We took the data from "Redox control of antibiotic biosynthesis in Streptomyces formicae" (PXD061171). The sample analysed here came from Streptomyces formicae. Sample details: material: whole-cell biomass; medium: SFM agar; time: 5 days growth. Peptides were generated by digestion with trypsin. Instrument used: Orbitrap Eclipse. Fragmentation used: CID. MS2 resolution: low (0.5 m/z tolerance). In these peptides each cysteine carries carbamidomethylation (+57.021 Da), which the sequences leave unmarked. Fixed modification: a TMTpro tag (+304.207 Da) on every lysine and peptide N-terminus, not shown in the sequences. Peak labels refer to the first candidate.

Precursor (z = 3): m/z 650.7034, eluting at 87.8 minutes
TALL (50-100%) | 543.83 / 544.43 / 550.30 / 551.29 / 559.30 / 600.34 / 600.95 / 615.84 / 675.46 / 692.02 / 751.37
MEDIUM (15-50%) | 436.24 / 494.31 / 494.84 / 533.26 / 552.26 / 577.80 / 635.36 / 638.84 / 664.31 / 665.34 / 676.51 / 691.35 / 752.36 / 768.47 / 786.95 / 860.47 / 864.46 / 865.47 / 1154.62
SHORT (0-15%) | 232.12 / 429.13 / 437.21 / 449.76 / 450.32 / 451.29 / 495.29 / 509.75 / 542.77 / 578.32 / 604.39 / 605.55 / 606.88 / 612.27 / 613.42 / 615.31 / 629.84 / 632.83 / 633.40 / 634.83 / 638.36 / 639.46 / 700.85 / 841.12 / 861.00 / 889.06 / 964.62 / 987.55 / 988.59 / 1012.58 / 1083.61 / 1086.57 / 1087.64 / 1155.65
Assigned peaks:
| m/z | ion |
|---|---|
| 232.12 | y2 |
| 436.24 | y4 |
| 437.21 | y4 iso1 |
| 494.31 | b8 2+ |
| 509.75 | y10-NH3 2+ |
| 533.26 | y5-H2O |
| 543.83 | b9 2+ |
| 551.29 | y5 |
| 552.26 | y5 iso1 |
| 600.34 | b10 2+ |
| 604.39 | b3 |
| 638.36 | y13 2+ |
| 664.31 | y6 |
| 675.46 | b4 |
| 676.51 | b4 iso1 |
| 751.37 | y7 |
| 752.36 | y7 iso1 |
| 786.95 | b14 2+ |
| 860.47 | b15 2+ |
| 864.46 | y8 |
| 987.55 | b8 |
| 988.59 | b8 iso1 |
| 1086.57 | b9 |
Suggested sequence: VSIAPSGAVISIDGFGR
Posterior probability: 99%
PTMs: only the fixed ones
Molecular formula: C81[13C]7H145N21[15N]2O26
Calculated monoisotopic mass: 1949.0907 Da
Share of listed intensity explained: 42%
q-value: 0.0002
Measured neutral mass: 1949.088 Da